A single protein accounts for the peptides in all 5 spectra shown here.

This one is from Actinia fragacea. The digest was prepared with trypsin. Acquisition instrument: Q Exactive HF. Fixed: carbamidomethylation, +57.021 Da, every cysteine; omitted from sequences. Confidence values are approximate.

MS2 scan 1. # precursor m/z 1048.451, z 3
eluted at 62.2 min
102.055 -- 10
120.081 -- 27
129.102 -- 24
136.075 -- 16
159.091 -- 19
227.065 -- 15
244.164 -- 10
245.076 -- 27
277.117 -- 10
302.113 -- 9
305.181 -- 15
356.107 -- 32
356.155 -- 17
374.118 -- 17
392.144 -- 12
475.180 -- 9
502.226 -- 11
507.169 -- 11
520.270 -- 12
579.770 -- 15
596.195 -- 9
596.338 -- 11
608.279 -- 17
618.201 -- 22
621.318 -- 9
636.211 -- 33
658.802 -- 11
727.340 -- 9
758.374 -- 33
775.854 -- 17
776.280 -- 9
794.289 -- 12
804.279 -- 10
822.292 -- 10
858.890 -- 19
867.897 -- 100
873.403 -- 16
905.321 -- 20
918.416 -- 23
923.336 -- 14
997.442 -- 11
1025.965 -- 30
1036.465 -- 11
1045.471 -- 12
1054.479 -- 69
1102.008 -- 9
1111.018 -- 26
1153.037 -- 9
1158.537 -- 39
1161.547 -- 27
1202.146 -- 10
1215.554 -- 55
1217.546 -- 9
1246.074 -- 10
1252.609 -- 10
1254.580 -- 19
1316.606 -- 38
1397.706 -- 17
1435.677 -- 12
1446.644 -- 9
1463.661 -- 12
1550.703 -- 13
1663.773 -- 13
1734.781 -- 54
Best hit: EDEFDWTLGGGTTPSSFTGPSTDHTTNSAK
Confidence: 90%
Peak identities:
102.06 → a1
120.08 → immonium F
129.10 → y1-H2O
159.09 → immonium W
227.07 → b2-H2O
245.08 → b2
277.12 → internal-EF
302.11 → internal-DW
305.18 → y3
356.11 → b3-H2O
374.12 → b3
392.14 → internal-DEF
507.17 → internal-DEFD
520.27 → y5
579.77 → y11++
608.28 → y12++
618.20 → b5-H2O
621.32 → y6
636.21 → b5
658.80 → y13++
758.37 → y7
775.85 → y15++
804.28 → b6-H2O
822.29 → b6
858.89 → y17-H2O++
867.90 → y17++
873.40 → y8
905.32 → b7-H2O
918.42 → y18++
923.34 → b7
997.44 → y20++
1025.97 → y21++
1045.47 → y22-H2O++
1054.48 → y22++
1102.01 → y23-H2O++
1111.02 → y23++
1153.04 → y24-NH3++
1158.54 → y11
1161.55 → y24++
1215.55 → y12
1246.07 → y25-NH3++
1254.58 → y25++
1316.61 → y13
1446.64 → y14-NH3
1463.66 → y14
1550.70 → y15
1734.78 → y17

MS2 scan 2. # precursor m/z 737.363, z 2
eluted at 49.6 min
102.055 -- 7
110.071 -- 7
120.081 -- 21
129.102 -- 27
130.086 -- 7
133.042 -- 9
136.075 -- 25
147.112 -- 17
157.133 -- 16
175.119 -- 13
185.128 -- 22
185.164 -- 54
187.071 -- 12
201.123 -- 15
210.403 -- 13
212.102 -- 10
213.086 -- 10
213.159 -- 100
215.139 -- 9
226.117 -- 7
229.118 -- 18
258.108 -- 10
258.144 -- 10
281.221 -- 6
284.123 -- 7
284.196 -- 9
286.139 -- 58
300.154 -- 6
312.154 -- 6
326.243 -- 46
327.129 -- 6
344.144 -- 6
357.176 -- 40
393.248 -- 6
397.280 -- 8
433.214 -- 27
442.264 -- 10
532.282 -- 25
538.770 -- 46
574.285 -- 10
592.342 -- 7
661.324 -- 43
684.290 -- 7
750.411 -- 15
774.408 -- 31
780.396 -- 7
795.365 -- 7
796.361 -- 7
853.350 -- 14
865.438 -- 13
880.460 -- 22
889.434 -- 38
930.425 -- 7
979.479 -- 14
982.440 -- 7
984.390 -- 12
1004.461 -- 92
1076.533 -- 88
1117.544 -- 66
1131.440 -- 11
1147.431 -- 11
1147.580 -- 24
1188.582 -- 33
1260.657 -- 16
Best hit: GDIALDDIEVSNGR
Confidence: 99%
Peak identities:
102.06 → immonium E
175.12 → y1
258.14 → a3
286.14 → b3
300.15 → internal-DIA
344.14 → internal-LDD
357.18 → b4
433.21 → y4
532.28 → y5
661.32 → y6
774.41 → y7
889.43 → y8
1004.46 → y9
1117.54 → y10
1188.58 → y11

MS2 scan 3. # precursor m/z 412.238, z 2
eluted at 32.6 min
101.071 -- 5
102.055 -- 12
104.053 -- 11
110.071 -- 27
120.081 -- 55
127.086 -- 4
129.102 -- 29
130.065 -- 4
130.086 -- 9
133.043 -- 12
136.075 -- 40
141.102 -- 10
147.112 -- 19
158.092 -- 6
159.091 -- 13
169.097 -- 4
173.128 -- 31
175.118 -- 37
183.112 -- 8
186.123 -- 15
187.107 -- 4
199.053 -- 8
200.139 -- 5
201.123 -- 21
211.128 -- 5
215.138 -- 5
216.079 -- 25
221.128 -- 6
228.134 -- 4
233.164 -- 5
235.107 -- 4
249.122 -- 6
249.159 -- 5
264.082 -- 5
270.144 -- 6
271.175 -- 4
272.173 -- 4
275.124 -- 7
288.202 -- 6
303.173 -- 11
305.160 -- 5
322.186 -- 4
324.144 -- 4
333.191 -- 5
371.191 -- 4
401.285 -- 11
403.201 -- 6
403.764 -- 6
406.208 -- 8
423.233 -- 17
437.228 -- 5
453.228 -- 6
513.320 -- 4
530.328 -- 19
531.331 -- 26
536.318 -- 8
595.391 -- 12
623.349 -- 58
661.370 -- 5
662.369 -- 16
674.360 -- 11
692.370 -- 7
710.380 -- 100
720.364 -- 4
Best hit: ISSITFR
Confidence: 99%
Peak identities:
120.08 → immonium F
158.09 → y1-NH3
173.13 → a2
175.12 → y1
183.11 → b2-H2O
201.12 → b2
215.14 → internal-IT
221.13 → internal-TF-CO
249.12 → internal-TF
270.14 → b3-H2O
303.17 → y5-H2O++
305.16 → y2-NH3
322.19 → y2
406.21 → y3-NH3
423.23 → y3
536.32 → y4
623.35 → y5
692.37 → y6-H2O
710.38 → y6

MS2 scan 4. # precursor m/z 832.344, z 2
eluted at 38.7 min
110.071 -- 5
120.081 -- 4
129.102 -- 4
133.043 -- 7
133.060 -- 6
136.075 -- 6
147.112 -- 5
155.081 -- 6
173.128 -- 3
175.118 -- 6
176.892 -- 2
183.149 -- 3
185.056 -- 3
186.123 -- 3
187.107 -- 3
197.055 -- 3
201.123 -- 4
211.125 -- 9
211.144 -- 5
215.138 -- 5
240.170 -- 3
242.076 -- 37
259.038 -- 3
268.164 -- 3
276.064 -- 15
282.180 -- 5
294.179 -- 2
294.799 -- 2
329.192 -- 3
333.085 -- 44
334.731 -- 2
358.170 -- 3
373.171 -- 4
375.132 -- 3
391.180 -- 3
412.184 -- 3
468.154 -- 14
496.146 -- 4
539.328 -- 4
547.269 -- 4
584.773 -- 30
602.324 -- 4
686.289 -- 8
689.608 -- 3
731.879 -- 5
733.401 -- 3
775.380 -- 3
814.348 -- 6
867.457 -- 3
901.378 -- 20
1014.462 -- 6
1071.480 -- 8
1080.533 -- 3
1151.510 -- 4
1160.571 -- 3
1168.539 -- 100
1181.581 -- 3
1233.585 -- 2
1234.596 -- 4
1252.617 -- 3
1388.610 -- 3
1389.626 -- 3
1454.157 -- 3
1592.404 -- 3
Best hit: DCGYPGISQSTCYR
Confidence: 99%
Peak identities:
133.04 → immonium C(cam)
136.08 → immonium Y
155.08 → internal-PG
173.13 → internal-IS-CO
175.12 → y1
201.12 → internal-IS
268.16 → internal-PGI
276.06 → b2
333.09 → b3
468.15 → a4
496.15 → b4
584.77 → y10++
686.29 → y5
814.35 → y6
901.38 → y7
1014.46 → y8
1071.48 → y9
1151.51 → y10-NH3
1168.54 → y10
1388.61 → y12

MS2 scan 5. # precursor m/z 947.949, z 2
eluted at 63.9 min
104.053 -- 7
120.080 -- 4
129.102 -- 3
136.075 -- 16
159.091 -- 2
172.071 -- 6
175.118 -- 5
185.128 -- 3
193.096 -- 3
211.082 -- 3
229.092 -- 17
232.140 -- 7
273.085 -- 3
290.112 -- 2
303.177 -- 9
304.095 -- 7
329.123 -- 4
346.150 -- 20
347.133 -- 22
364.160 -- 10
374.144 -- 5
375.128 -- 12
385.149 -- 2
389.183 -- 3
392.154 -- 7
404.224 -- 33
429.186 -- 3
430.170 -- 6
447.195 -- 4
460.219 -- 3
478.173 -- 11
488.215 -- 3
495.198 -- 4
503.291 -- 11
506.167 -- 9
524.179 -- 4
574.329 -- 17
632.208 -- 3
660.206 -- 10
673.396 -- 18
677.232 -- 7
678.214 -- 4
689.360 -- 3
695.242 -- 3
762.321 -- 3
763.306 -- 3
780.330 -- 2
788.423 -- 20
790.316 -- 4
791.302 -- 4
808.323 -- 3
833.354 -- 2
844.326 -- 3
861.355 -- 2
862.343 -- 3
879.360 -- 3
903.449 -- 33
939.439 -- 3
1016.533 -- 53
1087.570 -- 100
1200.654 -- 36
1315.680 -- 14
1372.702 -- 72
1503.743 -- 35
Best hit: GNGYMGDIALDDVAVTAGR
Confidence: 99%
Peak identities:
104.05 → immonium M
136.08 → immonium Y
172.07 → b2
175.12 → y1
185.13 → internal-IA
211.08 → b3-H2O
229.09 → b3
232.14 → y2
303.18 → y3
304.10 → internal-MGD
364.16 → a4
374.14 → b4-H2O
375.13 → b4-NH3
392.15 → b4
404.22 → y4
503.29 → y5
506.17 → b5-NH3
574.33 → y6
673.40 → y7
677.23 → b7-H2O
678.21 → b7-NH3
695.24 → b7
780.33 → a8
788.42 → y8
790.32 → b8-H2O
791.30 → b8-NH3
808.32 → b8
861.36 → b9-H2O
862.34 → b9-NH3
879.36 → b9
903.45 → y9
939.44 → parent-NH3++
1016.53 → y10
1087.57 → y11
1200.65 → y12
1315.68 → y13
1372.70 → y14
1503.74 → y15

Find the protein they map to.
MAM and LDL-receptor class A domain-containing protein 2-like (LOC116297172, A0A6P8I808, Actinia tenebrosa).